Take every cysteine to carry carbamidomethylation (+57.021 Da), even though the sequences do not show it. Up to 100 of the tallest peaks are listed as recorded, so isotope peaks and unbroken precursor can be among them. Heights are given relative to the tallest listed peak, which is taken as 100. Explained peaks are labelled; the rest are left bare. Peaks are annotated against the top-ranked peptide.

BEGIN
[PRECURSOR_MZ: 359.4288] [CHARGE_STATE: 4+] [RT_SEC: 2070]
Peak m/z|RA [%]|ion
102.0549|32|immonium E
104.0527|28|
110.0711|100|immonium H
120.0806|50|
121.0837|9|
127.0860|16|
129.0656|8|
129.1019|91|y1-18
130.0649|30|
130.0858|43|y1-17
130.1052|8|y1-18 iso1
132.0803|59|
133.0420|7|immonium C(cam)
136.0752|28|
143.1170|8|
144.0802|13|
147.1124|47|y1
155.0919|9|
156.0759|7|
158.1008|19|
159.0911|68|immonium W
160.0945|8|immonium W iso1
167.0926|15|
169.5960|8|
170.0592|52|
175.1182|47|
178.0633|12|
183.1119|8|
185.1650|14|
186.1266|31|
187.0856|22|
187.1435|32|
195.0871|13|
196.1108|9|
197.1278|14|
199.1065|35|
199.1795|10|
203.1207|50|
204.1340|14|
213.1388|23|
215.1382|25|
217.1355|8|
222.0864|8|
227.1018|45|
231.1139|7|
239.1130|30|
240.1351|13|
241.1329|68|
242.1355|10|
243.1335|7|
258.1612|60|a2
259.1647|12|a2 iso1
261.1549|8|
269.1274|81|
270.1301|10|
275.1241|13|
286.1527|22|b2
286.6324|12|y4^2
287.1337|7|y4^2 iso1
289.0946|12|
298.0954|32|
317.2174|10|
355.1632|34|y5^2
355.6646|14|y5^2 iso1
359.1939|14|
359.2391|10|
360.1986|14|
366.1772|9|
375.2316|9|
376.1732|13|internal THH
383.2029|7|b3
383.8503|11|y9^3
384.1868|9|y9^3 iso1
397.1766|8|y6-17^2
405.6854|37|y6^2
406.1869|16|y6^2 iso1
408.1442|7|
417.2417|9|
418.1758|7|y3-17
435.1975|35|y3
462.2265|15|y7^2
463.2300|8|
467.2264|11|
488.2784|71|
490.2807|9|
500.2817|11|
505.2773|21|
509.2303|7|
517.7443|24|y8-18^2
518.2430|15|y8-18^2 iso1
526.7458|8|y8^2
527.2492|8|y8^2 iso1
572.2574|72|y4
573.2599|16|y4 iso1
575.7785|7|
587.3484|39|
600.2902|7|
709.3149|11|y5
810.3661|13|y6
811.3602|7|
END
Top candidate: WVPEITHHCQK
Confidence: 99%
Not ruled out: none
PTMs: only the fixed ones | Molecular formula: C64H95N19O17S | Intensity explained: 40% | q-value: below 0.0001 | Precursor neutral mass: 1433.686 Da | Order not shown by the fragments: W1-V2, C9-Q10

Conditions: Species of origin: Mytilus edulis. Sample conditions: material: digestive gland mitochondria; extract: phosphoprotein enrichment; treatment: normoxic control. Enzyme: trypsin. Spectra were acquired on Q Exactive.